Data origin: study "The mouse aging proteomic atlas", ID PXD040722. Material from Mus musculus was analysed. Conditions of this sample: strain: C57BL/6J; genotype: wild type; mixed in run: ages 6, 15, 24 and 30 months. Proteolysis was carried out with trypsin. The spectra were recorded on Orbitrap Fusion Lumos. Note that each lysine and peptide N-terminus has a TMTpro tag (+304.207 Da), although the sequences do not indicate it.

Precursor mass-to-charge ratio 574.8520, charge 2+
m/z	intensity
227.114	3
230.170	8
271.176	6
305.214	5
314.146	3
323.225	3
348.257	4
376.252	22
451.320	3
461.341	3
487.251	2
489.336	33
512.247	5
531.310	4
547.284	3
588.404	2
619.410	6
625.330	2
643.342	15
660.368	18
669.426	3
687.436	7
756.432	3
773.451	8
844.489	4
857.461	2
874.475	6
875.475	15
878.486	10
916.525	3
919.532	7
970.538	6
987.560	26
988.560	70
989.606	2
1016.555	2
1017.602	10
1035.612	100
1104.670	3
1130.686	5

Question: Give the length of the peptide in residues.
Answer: 8 residues in total.

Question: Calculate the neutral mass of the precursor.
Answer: 1147.689 Da = 2 × (m/z − 1.00728).

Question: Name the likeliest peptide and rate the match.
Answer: ALPTSSRL
Certainty: secure

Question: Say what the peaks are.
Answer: {"271.176": "y2-NH3", "305.214": "tag ion", "348.257": "a1", "376.252": "b1", "461.341": "a2", "489.336": "b2", "643.342": "y6-NH3", "660.368": "y6", "669.426": "b4-H2O", "687.436": "b4", "756.432": "y7-NH3", "773.451": "y7", "989.606": "a7", "1017.602": "b7"}